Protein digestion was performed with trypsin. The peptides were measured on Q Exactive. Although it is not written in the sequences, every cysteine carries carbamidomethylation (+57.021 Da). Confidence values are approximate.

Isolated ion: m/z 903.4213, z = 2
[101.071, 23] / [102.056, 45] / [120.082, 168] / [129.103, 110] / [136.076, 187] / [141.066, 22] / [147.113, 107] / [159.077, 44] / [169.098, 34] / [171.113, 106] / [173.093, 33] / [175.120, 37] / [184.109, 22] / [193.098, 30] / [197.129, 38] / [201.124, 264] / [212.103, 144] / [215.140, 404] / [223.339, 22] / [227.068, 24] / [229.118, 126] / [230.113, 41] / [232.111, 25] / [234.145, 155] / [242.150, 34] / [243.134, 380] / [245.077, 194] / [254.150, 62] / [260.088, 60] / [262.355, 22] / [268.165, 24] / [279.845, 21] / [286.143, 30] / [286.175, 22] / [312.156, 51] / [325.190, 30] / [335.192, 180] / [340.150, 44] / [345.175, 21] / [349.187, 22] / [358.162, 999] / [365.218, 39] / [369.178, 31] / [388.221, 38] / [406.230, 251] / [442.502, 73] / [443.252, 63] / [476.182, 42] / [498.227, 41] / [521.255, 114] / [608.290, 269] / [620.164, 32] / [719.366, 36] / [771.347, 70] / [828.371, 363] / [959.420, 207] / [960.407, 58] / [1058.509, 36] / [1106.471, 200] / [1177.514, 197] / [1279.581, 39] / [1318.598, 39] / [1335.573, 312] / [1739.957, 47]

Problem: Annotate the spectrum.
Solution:
- 147.113: y1 +K
- 234.145: y2 +S
- 335.192: y3 +T
- 406.230: y4 +A
- 521.255: y5 +D
- 608.290: y6 +S
- 771.347: y7 +Y
- 828.371: y8 +G
- 959.420: y9 +M
- 1106.471: y10 +F
- 1177.514: y11 +A
- 1335.573: y13 +GT
- 243.134: b2 +LE
- 358.162: b3 +D
- 129.103: y1-H2O
- 388.221: y4-H2O
- 340.150: b3-H2O
- 215.140: a2
- 141.066: internal-GT-H2O
- 159.077: internal-GT
- 171.113: internal-IG
- 173.093: internal-TA
- 201.124: internal-DI-CO
- 212.103: internal-GTA-H2O
- 227.068: internal-ED-H2O
- 229.118: internal-DI
- 230.113: internal-GTA
- 245.077: internal-ED
- 102.056: immonium E
- 120.082: immonium F
- 136.076: immonium Y

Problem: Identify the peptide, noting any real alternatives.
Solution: LEDIGTAFMGYSDATSK
Reliability: firm, 99%
Could also be: -

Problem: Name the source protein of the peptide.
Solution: Hydrophobe/amphiphile efflux-1 (HAE1) family RND transporter (HMPREF9195_01095, A0AA87TGQ8, Treponema medium), residues 254 to 270.